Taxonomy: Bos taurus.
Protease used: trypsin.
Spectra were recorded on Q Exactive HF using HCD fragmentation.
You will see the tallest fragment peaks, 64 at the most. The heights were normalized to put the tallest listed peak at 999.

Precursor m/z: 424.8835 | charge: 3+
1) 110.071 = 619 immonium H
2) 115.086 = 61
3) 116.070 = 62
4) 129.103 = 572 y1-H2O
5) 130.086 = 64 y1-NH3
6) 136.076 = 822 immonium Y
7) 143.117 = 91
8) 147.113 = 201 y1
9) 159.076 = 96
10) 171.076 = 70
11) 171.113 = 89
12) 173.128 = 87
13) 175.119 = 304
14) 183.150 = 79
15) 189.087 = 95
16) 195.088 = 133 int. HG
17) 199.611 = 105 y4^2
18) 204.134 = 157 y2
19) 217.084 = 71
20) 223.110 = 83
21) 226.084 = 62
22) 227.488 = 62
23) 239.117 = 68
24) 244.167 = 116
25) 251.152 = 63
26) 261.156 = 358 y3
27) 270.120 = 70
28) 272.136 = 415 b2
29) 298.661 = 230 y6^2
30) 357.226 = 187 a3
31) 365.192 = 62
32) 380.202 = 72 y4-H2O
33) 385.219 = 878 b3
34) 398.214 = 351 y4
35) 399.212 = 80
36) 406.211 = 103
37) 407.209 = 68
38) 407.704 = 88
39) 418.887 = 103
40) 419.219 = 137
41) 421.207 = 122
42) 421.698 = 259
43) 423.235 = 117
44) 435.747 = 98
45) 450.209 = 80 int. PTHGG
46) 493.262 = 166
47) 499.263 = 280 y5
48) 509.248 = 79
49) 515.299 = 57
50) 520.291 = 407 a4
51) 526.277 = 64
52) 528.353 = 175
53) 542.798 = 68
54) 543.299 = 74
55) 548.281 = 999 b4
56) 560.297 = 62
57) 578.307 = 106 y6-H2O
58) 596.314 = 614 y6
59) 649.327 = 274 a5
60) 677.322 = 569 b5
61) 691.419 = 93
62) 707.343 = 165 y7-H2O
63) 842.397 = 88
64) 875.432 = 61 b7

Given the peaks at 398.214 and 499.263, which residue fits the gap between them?
Delta = 101.049; match: threonine (T) (residue mass 101.048).

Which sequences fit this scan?
RDLYEPTHGGK [99%]